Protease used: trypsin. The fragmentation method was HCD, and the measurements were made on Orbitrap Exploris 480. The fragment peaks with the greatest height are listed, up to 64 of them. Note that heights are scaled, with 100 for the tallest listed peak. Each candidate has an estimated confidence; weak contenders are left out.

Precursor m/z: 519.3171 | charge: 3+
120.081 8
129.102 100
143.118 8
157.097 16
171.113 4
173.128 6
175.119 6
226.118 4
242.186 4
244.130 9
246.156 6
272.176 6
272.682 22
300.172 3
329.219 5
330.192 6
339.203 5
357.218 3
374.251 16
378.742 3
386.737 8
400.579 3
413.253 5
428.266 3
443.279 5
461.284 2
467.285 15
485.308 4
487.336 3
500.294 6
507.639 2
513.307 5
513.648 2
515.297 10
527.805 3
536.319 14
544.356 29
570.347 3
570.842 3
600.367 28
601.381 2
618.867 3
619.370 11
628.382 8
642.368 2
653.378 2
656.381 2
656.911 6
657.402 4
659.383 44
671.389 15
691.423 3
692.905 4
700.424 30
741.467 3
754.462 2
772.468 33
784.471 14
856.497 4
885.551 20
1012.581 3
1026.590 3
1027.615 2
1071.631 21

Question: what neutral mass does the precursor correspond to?
It comes to 1554.929 Da, via (m/z − 1.00728) × 3.

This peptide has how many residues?
It contains 14 residues.

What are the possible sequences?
{"GVSLKWILDGLKAR": 0.99}

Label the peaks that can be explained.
{"129.102": "a_2", "143.118": "internal-GL-CO", "157.097": "b_2", "171.113": "internal-GL", "175.119": "y_1", "226.118": "b_3-H2O", "242.186": "internal-LK", "244.130": "b_3", "246.156": "y_2", "272.176": "internal-WI-CO", "272.682": "y_5^2+", "300.172": "internal-WI", "329.219": "internal-SLK", "330.192": "y_6^2+", "339.203": "b_4-H2O", "374.251": "y_3", "386.737": "y_7^2+", "413.253": "internal-WIL", "428.266": "internal-LKW", "443.279": "y_8^2+", "467.285": "y_12^3+", "485.308": "b_5", "487.336": "y_4", "513.307": "precursor-H2O^3+", "515.297": "internal-SLKW", "527.805": "y_9-NH3^2+", "536.319": "y_9^2+", "544.356": "y_5", "600.367": "y_10^2+", "653.378": "b_6-H2O", "656.911": "y_11^2+", "659.383": "y_6", "671.389": "b_6", "700.424": "y_12^2+", "754.462": "y_7-H2O", "772.468": "y_7", "784.471": "b_7", "885.551": "y_8", "1012.581": "b_9", "1071.631": "y_9"}